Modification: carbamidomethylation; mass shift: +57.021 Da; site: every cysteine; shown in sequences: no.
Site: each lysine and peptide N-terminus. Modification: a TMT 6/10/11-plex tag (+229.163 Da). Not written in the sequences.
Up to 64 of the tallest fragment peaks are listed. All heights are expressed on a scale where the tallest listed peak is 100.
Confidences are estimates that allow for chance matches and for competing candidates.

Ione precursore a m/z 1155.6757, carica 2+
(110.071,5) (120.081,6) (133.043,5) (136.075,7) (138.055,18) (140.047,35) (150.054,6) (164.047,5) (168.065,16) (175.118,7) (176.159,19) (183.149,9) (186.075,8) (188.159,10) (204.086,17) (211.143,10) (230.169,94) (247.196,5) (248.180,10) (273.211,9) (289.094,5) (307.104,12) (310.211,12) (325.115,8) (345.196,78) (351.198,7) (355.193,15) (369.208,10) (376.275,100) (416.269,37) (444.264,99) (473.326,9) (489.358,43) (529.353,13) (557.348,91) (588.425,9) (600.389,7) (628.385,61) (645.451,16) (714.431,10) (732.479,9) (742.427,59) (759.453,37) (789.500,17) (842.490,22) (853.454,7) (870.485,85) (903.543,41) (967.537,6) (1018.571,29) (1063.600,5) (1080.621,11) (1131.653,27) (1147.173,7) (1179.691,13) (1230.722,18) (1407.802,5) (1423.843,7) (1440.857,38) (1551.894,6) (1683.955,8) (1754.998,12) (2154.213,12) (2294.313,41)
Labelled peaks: 183.149 internal PI-CO; 211.143 internal PI; 230.169 tag ion; 310.211 internal PIV; 345.196 b1; 376.275 y1; 416.269 a2; 444.264 b2; 489.358 y2; 529.353 a3; 557.348 b3; 588.425 y3; 600.389 a4; 628.385 b4; 645.451 y4; 714.431 a5; 732.479 y5; 742.427 b5; 789.500 y6; 842.490 a6; 853.454 b6-NH3; 870.485 b6; 903.543 y7; 967.537 b7; 1018.571 y8; 1063.600 b8-NH3; 1080.621 b8; 1131.653 y9; 1179.691 b9; 1230.722 y10; 1407.802 b11; 1423.843 y12-NH3; 1440.857 y12; 1551.894 y13-NH3
Best hit: DVIANQPIVIDNGSGVIK
Estimated probability: 99%
Other possibilities: none close
Mods: only the fixed ones
Precursor mass error: +0.3 ppm
Explained intensity: 75%
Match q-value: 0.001
Protein's organism: Nematostella vectensis
Peptide ends: one end was not made by the enzyme

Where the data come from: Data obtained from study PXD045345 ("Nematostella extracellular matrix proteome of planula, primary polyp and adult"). Sample organism: Nematostella vectensis. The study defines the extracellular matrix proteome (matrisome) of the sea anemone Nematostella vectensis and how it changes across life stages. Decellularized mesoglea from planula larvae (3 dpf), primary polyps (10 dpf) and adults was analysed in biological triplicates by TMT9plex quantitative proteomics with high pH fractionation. Experimental condition: material: decellularized mesoglea (extracellular matrix). Cleavage enzyme: trypsin. Instrument = Q Exactive.